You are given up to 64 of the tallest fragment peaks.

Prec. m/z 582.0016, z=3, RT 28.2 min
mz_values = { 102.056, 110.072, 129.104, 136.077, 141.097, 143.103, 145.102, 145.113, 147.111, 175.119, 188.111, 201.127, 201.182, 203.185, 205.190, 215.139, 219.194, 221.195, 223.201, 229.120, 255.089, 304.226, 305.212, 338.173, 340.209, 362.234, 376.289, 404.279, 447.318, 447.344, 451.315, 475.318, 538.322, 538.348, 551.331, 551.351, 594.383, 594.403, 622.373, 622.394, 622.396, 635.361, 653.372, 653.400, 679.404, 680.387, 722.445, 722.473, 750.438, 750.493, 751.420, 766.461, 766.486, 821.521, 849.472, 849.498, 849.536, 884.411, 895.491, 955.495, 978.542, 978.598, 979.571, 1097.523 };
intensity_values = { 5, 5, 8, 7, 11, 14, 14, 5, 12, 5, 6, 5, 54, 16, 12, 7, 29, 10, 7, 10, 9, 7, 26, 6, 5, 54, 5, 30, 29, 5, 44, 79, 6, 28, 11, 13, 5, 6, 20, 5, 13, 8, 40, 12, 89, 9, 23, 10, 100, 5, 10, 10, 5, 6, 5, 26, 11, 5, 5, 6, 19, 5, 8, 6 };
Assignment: [iTRAQ8plex]-GLFGAVELN[Deamidated]SK[iTRAQ8plex], 0.99
Modifications: an iTRAQ 8-plex tag on the N-terminus, deamidation on N9 and an iTRAQ 8-plex tag on K11; Formula: C65[13C]14H130N18[15N]2O23; Error: -11.4 ppm; Intensity explained: 55%; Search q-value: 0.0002
Interpreted peaks: 750.438: b5, 679.404: b4, 475.318: b2, 362.234: b1, 451.315: y1, 653.372: y3, 447.318: a2, 538.348: y2, 305.212: intact tag, 849.498: b6, 722.445: a5, 978.542: b7, 766.461: y4, 635.361: y9 2+, 622.394: b3, 895.491: y5, 594.383: a3

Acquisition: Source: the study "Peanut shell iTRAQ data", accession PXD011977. Derived from Arachis hypogaea. Recorded for this sample: run type: fraction series; material: shell; extract: high-pH reversed-phase peptide fraction; itraq channels: mixed treatment conditions. Proteins were digested with trypsin. What were the spectra measured on? TripleTOF 5600.